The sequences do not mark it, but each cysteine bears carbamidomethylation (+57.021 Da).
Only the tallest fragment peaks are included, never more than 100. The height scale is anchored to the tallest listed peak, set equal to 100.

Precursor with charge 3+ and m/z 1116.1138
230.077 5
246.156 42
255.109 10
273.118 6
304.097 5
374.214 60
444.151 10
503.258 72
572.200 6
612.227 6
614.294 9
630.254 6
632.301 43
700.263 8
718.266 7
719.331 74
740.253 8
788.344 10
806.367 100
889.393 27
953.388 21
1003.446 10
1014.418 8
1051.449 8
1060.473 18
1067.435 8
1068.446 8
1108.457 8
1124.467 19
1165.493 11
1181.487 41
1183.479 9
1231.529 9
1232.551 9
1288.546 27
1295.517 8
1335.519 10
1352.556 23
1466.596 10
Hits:
#1 NASNDQSGEGM[+15.9949]LGAGTGMDANGNGGNM[+15.9949]SSEEQAR - 45%
#2 NASNDQSGEGMLGAGTGM[+15.9949]DANGNGGNM[+15.9949]SSEEQAR - 45%
The site of the modification is ambiguous.
Source protein: Peptidoglycan-associated lipoprotein (pal, W9BFA7) | Location: 35-68 | Protein's organism: Klebsiella pneumoniae
Annotated peaks (top candidate):
mz,ion
230.077,int(ND)
246.156,y2
255.109,b3-H2O
273.118,b3
304.097,int(GMD)
374.214,y3
503.258,y4
614.294,y5-H2O
630.254,b6
632.301,y5
700.263,b7-NH3
719.331,y6
788.344,y7-H2O
806.367,y7
953.388,y8
1003.446,y9-CH4SO
1060.473,y10-CH4SO
1067.435,y9
1068.446,y9 13C
1124.467,y10
1181.487,y11
1231.529,y12-CH4SO
1288.546,y13-CH4SO
1295.517,y12
1335.519,y13-NH3
1352.556,y13
1466.596,y14

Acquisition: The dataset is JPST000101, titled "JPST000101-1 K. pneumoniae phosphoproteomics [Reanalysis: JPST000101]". Species: Klebsiella pneumoniae. Digestion protease: trypsin. Spectrometer: TripleTOF 5600.